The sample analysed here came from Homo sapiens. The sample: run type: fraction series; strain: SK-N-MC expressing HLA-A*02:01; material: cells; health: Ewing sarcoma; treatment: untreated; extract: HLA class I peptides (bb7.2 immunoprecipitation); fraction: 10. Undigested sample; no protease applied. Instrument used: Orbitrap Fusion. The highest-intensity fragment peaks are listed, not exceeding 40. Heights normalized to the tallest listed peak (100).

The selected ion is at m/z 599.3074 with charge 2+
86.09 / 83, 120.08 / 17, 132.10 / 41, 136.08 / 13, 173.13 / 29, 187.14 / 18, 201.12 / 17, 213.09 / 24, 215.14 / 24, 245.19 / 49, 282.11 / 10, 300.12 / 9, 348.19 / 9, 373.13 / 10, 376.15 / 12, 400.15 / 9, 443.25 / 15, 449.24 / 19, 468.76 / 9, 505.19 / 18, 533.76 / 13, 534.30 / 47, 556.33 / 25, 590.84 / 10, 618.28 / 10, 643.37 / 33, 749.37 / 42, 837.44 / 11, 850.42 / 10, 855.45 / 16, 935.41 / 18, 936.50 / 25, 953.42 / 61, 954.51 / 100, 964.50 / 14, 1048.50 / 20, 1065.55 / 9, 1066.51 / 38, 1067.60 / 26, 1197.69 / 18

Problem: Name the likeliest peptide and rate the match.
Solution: SLFTPDYELL, firm, 99%

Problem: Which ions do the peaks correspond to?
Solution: 86.09 [imm L/I] | 120.08 [imm F] | 132.10 [y1] | 136.08 [imm Y] | 173.13 [a2] | 201.12 [b2] | 213.09 [int PD] | 245.19 [y2] | 348.19 [b3] | 376.15 [int PDY] | 449.24 [b4] | 505.19 [int PDYE] | 618.28 [int PDYEL] | 749.37 [y6] | 850.42 [y7] | 935.41 [b8-H2O] | 953.42 [b8] | 1048.50 [b9-H2O] | 1066.51 [b9]
Likely also present: TLVELPDSVLL [z=2] - 215.14 [b2] | 443.25 [b4] | 556.33 [b5] | 643.37 [y6] | 855.45 [b8] | 954.51 [b9] | 1067.60 [b10]